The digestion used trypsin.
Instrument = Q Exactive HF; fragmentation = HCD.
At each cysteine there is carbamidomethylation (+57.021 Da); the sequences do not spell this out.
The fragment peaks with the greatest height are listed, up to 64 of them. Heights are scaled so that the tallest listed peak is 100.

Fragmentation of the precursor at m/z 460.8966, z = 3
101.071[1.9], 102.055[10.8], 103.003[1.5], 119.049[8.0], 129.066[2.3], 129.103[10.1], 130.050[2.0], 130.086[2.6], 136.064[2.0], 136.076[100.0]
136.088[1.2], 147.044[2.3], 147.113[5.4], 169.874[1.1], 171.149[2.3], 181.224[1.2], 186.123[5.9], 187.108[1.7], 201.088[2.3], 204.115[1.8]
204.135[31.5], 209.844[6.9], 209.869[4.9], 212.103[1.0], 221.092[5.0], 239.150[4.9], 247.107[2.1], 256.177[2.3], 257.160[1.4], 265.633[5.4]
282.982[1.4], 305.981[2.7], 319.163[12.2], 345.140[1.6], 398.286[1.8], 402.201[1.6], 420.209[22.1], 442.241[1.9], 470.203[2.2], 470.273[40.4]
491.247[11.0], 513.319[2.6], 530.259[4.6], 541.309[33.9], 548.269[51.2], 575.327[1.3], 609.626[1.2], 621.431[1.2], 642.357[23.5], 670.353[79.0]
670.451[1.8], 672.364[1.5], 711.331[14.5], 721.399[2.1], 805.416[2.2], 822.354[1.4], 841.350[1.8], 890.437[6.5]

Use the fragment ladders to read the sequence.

The precursor at m/z 460.8966, charge 3+, has a neutral mass of 1379.668 Da.

y-ion ladder, read starting at the C-terminus, from H2O plus a proton (19.018):
y1 147.113: +128.095 = K
y2 204.135: +57.022 = G
y3 319.163: +115.028 = D
y4 420.209: +101.046 = T
y5 491.247: +71.038 = A
y6 548.269: +57.022 = G
y7 711.331: +163.062 = Y
Final y -> MH+: 669.34 = a gap that this step does not resolve

b ladder, read from the N-terminal end, beginning with a proton (1.007):
b2 256.177: +255.170 = possibly R + V (order not shown)
b4 470.273: +214.096 = possibly D + V (order not shown)
b5 541.309: +71.036 = A
b6 670.353: +129.044 = E
b8 890.437: +220.084 = possibly G + Y (order not shown)

Sequence with mass gaps: [gap 255.170][gap 214.096]AEYGATDGK.

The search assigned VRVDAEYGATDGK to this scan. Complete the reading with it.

255.170 Da is VR, whose residues add up to 255.170.
214.096 Da is VD, whose residues add up to 214.095.
Total: 1379.668 Da calculated, 1379.668 Da from the precursor.

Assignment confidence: confident
Fragment matches: y1 147.113 | y2 204.135 | y3 319.163 | y4 420.209 | y5 491.247 | y6 548.269 | y7 711.331 | b2 256.177 | b4 470.273 | b5 541.309 | b6 670.353 | b8 890.437 | y1-H2O 129.103 | y1-NH3 130.086 | y2-H2O 186.123 | y2-NH3 187.108 | y4-H2O 402.201 | y6-H2O 530.259 | y6-H2O++ 265.633 | b2-NH3 239.150 | a5 513.319 | a6 642.357 | internal GA-CO 101.071 | internal GA 129.066 | internal AE 201.088 | internal YG 221.092 | internal GATD 345.140 | internal RVDA 442.241 | Imm-E 102.055 | Imm-Y 136.076